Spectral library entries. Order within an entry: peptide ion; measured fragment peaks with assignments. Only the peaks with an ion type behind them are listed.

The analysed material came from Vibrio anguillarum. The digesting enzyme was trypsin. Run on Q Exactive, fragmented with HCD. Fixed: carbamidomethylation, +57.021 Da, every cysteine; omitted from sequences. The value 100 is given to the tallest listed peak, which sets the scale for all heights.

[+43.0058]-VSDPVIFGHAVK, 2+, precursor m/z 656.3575
110.072 48 immonium H
115.087 100 a1
120.081 31 immonium F
129.102 44 y1-H2O
130.086 18 y1-NH3
143.082 65 b1
143.118 7 int(AV-CO)
147.113 35 y1
169.134 47 int(PV-CO)
171.113 5 int(AV)
185.092 8 int(DP-CO)
185.165 19 int(VI-CO)
197.129 35 int(PV)
209.104 6 int(HA)
212.103 10 b2-H2O
213.087 6 int(DP)
213.160 6 int(VI)
230.114 11 b2
266.125 7 int(GHA)
310.212 6 int(PVI)
312.155 9 int(DPV)
342.157 6 int(FGH)
345.140 5 b3
413.193 8 int(FGHA)
442.193 7 b4
454.278 8 y4
484.291 24 y9++
511.298 12 y5
658.368 20 y6
771.451 21 y7
870.520 7 y8
967.574 18 y9
Estimated probability: 85%

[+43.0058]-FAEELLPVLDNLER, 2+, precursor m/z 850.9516
120.081 16 immonium F
163.087 11 a1
169.134 4 int(PV-CO)
173.092 4 int(AE-CO)
175.119 17 y1
183.150 5 int(LP-CO)
191.082 24 b1
197.129 5 int(PV)
201.087 22 int(AE)
201.124 4 int(LD-CO)
211.144 4 int(LP)
215.140 4 int(EL-CO)
228.135 2 int(NL)
229.119 2 int(LD)
231.098 7 int(EE-CO)
241.082 6 int(EE-H2O)
243.134 2 int(EL)
259.092 30 int(EE)
262.119 35 b2
312.119 3 int(AEE-H2O)
330.129 38 int(AEE)
343.163 2 int(LDN)
363.167 2 a3
372.176 8 int(EEL)
391.161 47 b3
425.241 4 int(PVLD)
443.216 4 int(AEEL)
492.210 4 a4
514.264 4 y4-NH3
520.204 58 b4
531.289 29 y4
633.290 8 b5
646.316 4 y5
759.399 4 y6
938.500 6 y8-NH3
955.521 100 y8
1068.605 17 y9
1181.681 7 y10
1310.736 2 y11
Estimated probability: 90%

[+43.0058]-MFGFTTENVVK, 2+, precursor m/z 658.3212
102.055 10 immonium E
104.053 49 immonium M
120.081 100 immonium F
129.102 16 y1-H2O
130.087 11 y1-NH3
147.059 30 a1
147.113 20 y1
175.054 52 b1
177.103 5 int(FG-CO)
185.093 4 int(TT-H2O)
186.124 3 int(NV-CO)
203.103 4 int(TT)
205.097 7 int(FG)
214.119 3 int(NV)
221.129 3 int(FT-CO)
229.155 10 y2-NH3
231.098 7 int(TE)
244.094 3 int(EN)
246.181 6 y2
249.124 5 int(FT)
313.188 3 int(NVV)
322.122 13 b2
345.141 3 int(TEN)
379.143 10 b3
444.209 3 int(TENV)
689.385 4 y6
790.431 5 y7
994.518 4 y9
Estimated probability: 90%

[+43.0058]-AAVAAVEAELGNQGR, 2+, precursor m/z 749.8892
115.051 31 b1
115.087 5 int(AA-CO)
143.082 5 int(AA)
143.118 11 int(AV-CO)
158.092 14 a2
171.113 13 int(AV)
175.119 21 y1
186.087 86 b2
201.087 4 int(EA)
201.123 6 int(VE-CO)
215.139 8 int(EL-CO)
229.119 6 int(VE)
232.141 10 y2
242.150 15 int(AVA)
243.134 6 int(EL)
257.161 20 a3
285.156 97 b3
313.187 6 int(AVAA)
356.193 100 b4
371.193 5 int(AAVE)
427.230 51 b5
474.242 9 y4
526.299 14 b6
531.264 27 y5
644.347 18 y6
655.340 5 b7
773.390 12 y7
844.427 16 y8
973.470 18 y9
1072.542 11 y10
1143.571 6 y11
1214.614 6 y12
Estimated probability: 90%

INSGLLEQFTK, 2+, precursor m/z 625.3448
87.056 24 immonium N
101.071 24 immonium Q
102.055 36 immonium E
120.081 81 immonium F
129.102 79 y1-H2O
130.086 36 y1-NH3
147.113 56 y1
200.140 28 a2
211.108 53 b2-NH3
228.134 100 b2
240.134 19 int(SGL-H2O)
248.161 28 y2
258.145 32 int(SGL)
259.103 21 int(NSG)
315.166 24 b3
355.161 36 b4-NH3
371.193 18 int(LEQ)
372.188 16 b4
395.229 40 y3
523.288 28 y4
652.330 34 y5
765.415 51 y6
935.521 17 y8
1022.551 32 y9
Estimated probability: 99%